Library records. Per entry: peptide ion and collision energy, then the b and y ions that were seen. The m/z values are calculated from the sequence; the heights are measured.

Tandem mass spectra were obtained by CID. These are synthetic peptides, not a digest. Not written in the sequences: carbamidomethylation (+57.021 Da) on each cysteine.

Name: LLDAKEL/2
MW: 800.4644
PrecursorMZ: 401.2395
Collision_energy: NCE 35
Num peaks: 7
227.175 34 b(2)+
342.202 5 b(3)+
389.239 4 y(3)+
460.277 6 y(4)+
575.304 100 y(5)+
670.377 3 b(6)+
688.388 6 y(6)+

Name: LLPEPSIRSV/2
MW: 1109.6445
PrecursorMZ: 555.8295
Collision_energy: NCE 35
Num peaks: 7
227.175 6 b(2)+
442.745 100 y(8)++
453.271 2 b(4)+
497.290 2 b(9)++
499.287 1 y(9)++
658.388 8 y(6)+
884.484 10 y(8)+

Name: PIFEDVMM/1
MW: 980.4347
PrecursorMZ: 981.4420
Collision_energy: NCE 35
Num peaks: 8
358.213 4 b(3)+
380.167 6 y(3)+
487.255 21 b(4)+
602.282 47 b(5)+
624.237 4 y(5)+
701.350 66 b(6)+
771.305 5 y(6)+
832.391 100 b(7)+